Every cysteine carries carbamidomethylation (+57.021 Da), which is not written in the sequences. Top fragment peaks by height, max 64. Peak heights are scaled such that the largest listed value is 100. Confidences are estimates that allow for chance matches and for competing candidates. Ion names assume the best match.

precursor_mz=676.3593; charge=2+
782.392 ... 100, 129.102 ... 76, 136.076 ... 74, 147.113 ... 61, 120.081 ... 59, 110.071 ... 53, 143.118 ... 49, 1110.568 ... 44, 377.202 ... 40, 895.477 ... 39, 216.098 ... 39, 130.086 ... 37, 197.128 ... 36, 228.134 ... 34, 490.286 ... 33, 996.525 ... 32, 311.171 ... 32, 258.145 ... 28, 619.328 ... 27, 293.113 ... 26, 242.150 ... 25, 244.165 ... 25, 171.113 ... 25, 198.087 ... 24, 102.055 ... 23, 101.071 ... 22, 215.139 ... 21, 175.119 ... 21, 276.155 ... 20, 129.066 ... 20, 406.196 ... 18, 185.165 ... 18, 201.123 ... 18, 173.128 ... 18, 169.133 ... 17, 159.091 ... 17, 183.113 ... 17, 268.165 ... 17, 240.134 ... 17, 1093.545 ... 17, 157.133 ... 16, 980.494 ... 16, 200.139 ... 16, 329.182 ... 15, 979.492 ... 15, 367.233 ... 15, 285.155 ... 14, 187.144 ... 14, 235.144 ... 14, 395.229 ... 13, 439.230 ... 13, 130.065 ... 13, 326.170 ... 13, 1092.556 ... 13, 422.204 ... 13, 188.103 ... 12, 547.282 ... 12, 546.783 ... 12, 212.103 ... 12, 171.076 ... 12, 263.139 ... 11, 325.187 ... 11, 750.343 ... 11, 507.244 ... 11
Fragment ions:
147.11  y1 +K
276.16  y2 +E
377.20  y3 +T
490.29  y4 +L
619.33  y5 +E
782.39  y6 +Y
1110.57  y9 +QVT
242.15  b3 +ALG
129.10  y1-H2O
130.09  y1-NH3
258.15  y2-H2O
1092.56  y9-H2O
1093.55  y9-NH3
546.78  y9-H2O++
157.13  a2
285.16  int(GQV)
311.17  int(QVT-H2O)
329.18  int(QVT)
406.20  int(YEL)
507.24  int(TYEL)
101.07  immonium Q
102.06  immonium E
136.08  immonium Y
547.28  y9-H2O++ iso1
Top hit: ALGQVTYELTEK
Assignment confidence: likely
Lower-ranked matches: AGLQVTYELTEK, unlikely

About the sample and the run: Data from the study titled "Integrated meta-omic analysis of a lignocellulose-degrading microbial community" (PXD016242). Sample details: organism: SEM1b microbial consortium (Ruminiclostridium thermocellum, Coprothermobacter proteolyticus, Methanothermobacter thermautotrophicus and others); material: cells from culture; medium: spruce cellulose medium; time: 13 h. The digest was prepared with trypsin. Fragmentation: HCD; instrument: Q Exactive.